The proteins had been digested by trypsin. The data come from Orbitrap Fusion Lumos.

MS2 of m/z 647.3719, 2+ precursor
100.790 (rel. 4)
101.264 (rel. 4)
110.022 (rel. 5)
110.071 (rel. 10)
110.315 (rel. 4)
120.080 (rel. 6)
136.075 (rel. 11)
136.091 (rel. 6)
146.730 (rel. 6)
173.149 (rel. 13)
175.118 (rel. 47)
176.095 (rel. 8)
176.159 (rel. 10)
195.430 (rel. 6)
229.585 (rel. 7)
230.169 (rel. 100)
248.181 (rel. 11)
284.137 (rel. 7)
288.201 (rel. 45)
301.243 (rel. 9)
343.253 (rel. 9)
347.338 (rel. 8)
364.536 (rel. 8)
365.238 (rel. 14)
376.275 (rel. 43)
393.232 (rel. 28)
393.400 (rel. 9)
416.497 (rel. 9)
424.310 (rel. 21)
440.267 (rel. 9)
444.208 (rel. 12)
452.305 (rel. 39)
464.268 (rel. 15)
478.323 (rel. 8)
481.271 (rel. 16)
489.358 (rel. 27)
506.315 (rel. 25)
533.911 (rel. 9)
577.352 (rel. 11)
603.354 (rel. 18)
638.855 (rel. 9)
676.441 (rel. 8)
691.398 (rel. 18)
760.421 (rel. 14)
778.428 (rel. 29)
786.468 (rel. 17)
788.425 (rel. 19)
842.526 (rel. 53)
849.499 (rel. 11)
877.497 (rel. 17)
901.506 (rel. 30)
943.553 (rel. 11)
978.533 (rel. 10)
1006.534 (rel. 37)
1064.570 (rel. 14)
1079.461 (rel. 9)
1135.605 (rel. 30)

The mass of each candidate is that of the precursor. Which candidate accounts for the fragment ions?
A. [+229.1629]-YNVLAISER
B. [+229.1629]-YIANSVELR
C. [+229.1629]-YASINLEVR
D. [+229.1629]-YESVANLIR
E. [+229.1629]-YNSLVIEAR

[+229.1629]-YIANSVELR, option B.

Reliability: near certain, 99%
Peak labels: 136.075 = imm Y, 175.118 = y1, 230.169 = tag ion, 288.201 = y2, 365.238 = a1, 393.232 = b1, 478.323 = a2, 506.315 = b2, 577.352 = b3, 638.855 = precursor-17^2, 691.398 = b4, 760.421 = b5-18, 778.428 = b5, 788.425 = y7, 849.499 = a6, 877.497 = b6, 901.506 = y8, 1006.534 = b7